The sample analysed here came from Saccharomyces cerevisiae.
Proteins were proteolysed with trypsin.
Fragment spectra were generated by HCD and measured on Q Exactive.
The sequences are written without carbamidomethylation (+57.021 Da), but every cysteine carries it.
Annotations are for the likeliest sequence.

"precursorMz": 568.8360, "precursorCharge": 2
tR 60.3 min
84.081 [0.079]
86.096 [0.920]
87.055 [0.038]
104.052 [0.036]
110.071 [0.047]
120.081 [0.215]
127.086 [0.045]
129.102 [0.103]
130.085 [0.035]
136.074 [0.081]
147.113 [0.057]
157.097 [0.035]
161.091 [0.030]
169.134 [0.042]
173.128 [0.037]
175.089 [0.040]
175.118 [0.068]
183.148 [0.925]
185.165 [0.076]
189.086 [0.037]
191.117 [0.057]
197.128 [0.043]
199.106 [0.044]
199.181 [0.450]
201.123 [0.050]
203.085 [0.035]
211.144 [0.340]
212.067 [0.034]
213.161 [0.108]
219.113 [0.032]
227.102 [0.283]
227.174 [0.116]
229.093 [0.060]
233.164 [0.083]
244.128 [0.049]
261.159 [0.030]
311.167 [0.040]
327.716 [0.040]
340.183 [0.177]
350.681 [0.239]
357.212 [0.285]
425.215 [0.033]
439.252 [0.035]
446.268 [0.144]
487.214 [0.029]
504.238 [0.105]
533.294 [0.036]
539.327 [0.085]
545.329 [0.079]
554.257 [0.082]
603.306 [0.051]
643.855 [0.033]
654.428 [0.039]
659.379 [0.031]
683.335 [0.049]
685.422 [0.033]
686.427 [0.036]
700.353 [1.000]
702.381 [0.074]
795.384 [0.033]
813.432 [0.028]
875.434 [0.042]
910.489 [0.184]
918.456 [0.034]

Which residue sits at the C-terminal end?
That is lysine (K).

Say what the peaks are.
y1 +K (147.113) | y4 +NNE (504.238) | y5 +V (603.306) | y6 +P (700.353) | y6++ (350.681) | y7 +I (813.432) | y8 +P (910.489) | b2 +II (227.174) | y1-H2O (129.102) | y1-NH3 (130.085) | y4-NH3 (487.214) | y6-NH3 (683.335) | a2 (199.181) | int(PV-CO) (169.134) | int(IP-CO) (183.148) | int(PV) (197.128) | int(IP) (211.144) | int(NN) (229.093) | int(PVN) (311.167) | imm K-NH3 (84.081) | imm L/I (86.096) | imm N (87.055)

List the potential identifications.
IIPIPVNNEK
Posterior probability: 0.99

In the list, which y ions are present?
y1, y4, y5, y6, y7 and y8.

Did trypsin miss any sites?
There are none.

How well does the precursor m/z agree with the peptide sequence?
Theoretical m/z = 568.8373, thus error = -2.3 ppm.

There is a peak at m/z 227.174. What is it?
The peak at m/z 227.174 is assigned to b2, which represents the first 2 residues (II), charge 1+.